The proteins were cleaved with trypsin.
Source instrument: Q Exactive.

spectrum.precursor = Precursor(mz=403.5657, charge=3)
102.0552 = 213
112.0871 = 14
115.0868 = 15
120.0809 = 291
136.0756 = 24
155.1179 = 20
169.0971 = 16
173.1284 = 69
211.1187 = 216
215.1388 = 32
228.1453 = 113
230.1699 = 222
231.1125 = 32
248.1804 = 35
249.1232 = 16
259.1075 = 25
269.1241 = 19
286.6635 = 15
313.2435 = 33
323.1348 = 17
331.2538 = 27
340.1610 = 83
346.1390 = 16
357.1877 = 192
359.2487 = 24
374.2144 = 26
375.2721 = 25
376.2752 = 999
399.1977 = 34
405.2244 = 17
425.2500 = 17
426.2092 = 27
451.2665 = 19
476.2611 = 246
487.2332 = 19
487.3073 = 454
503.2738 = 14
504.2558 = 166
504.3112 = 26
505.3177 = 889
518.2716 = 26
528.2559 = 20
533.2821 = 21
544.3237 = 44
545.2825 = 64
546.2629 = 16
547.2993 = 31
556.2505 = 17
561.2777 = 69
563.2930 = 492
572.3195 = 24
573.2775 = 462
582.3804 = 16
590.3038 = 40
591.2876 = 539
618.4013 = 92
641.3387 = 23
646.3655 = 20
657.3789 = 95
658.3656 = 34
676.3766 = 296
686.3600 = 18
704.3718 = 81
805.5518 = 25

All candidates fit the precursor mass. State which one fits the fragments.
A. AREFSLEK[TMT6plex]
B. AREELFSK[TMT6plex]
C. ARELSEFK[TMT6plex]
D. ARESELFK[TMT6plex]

AREFSLEK[TMT6plex] (A). The b and y ions that match come to 8 for A, 3 for B, 4 for C and 4 for D.

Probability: 0.99
Fragment matches: 376.2752 y1, 505.3177 y2, 591.2876 b5, 563.2930 a5, 573.2775 b5-H2O, 487.3073 y2-H2O, 676.3766 a6, 120.0809 immonium F, 476.2611 a4, 230.1699 intact tag, 211.1187 b2-NH3, 102.0552 immonium E, 357.1877 b3, 504.2558 b4, 228.1453 b2, 618.4013 y3, 340.1610 b3-NH3, 704.3718 b6, 359.2487 y1-NH3, 487.2332 b4-NH3, 686.3600 b6-H2O, 112.0871 immonium R-NH3